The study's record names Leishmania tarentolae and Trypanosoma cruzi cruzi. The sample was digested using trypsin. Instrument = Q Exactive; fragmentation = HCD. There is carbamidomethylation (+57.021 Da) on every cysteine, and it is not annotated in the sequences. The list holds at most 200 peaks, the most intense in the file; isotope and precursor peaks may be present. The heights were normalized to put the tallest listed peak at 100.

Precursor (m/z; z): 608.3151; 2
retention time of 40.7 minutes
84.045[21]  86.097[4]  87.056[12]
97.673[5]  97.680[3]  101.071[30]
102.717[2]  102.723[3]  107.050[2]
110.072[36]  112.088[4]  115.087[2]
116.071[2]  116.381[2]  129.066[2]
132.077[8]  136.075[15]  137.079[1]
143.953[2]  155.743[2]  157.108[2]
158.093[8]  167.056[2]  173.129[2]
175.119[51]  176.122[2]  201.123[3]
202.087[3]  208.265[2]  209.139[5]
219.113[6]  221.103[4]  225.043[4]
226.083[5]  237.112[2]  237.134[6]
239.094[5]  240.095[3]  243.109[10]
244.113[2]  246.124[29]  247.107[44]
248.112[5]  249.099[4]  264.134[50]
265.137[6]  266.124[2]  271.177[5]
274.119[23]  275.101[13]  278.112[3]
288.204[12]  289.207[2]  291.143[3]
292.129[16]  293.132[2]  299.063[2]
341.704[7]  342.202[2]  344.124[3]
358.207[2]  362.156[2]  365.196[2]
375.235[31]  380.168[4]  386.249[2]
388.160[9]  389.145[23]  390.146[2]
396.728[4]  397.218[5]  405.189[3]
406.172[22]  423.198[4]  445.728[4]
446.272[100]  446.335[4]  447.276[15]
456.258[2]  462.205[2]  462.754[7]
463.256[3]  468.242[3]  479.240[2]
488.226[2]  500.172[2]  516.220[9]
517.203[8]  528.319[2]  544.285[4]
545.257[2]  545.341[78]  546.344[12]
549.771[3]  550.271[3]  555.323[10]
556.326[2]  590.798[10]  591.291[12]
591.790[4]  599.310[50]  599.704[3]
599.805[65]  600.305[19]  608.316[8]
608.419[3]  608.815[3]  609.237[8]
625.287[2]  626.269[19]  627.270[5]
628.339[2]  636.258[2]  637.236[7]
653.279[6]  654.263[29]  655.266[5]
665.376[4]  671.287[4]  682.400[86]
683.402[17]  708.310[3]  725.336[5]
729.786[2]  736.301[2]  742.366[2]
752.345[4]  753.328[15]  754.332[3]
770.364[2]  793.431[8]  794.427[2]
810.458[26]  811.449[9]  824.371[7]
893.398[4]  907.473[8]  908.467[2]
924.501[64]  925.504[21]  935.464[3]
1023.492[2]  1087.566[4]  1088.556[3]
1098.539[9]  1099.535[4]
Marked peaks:
175.119: y1 +R
288.204: y2 +L
375.235: y3 +S
446.272: y4 +A
545.341: y5 +V
682.400: y6 +H
341.704: y6^2+
810.458: y7 +Q
924.501: y8 +N
462.754: y8^2+
1087.566: y9 +Y
544.285: y9^2+
292.129: b2 +QY
406.172: b3 +N
671.287: b5 +QH
770.364: b6 +V
157.108: y1-H2O
158.093: y1-NH3
271.177: y2-NH3
358.207: y3-NH3
528.319: y5-NH3
665.376: y6-NH3
793.431: y7-NH3
396.728: y7-H2O^2+
397.218: y7-NH3^2+
907.473: y8-NH3
274.119: b2-H2O
275.101: b2-NH3
388.160: b3-H2O
389.145: b3-NH3
516.220: b4-H2O
517.203: b4-NH3
653.279: b5-H2O
654.263: b5-NH3
752.345: b6-H2O
753.328: b6-NH3
824.371: b7-NH3
1023.492: b9-H2O
101.071: a1
264.134: a2
742.366: a6
599.310: precursor-H2O^2+
599.805: precursor-NH3^2+
608.316: precursor^2+
173.129: internal SL-CO
201.123: internal SL
209.139: internal HV-CO
237.134: internal HV
243.109: internal NQ
266.124: internal QH
278.112: internal YN
365.196: internal QHV
380.168: internal NQH
479.240: internal NQHV
84.045: immonium Q-NH3
86.097: immonium L/I
87.056: immonium N
110.072: immonium H
112.088: immonium R-NH3
136.075: immonium Y
137.079: immonium Y isotope
176.122: y1 isotope
244.113: internal NQ isotope
265.137: a2 isotope
289.207: y2 isotope
293.132: b2 isotope
390.146: b3-NH3 isotope
447.276: y4 isotope
463.256: y8^2+ isotope
546.344: y5 isotope
600.305: precursor-NH3^2+ isotope
608.815: precursor^2+ isotope
655.266: b5-NH3 isotope
683.402: y6 isotope
754.332: b6-NH3 isotope
925.504: y8 isotope
Interpretation: QYNQHVASLR (firm)
Modifications: none
Formula: C52H82N18O16
Precursor error: +0.0 ppm
Cleavages seen: 9 of 9
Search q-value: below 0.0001
Protein match: Pentacotripeptide-repeat region of PRORP domain-containing protein (LtaPh_2904451, A0A640KL19)
Protein's organism: Leishmania tarentolae
Neutral mass: 1214.616 Da